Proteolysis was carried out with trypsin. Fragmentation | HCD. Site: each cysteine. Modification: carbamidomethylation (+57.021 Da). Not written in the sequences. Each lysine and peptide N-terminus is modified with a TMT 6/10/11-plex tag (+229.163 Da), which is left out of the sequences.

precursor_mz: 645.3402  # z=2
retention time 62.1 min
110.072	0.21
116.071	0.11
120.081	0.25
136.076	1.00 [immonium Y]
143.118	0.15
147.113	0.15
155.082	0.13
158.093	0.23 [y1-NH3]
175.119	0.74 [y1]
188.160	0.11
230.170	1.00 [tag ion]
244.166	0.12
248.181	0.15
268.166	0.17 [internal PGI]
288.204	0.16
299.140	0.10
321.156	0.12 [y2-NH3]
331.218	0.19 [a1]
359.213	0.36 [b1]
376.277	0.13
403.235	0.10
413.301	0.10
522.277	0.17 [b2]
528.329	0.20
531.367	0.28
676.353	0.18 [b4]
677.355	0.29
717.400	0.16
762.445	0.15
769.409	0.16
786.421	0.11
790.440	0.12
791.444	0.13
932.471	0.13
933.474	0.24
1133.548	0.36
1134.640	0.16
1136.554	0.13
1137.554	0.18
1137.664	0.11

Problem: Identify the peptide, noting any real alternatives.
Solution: EYPGIYYR
Confidence in the match: 0.98

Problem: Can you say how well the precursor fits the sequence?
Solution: Theoretical m/z = 645.3400, thus error = +0.3 ppm.

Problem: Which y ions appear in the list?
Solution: y1.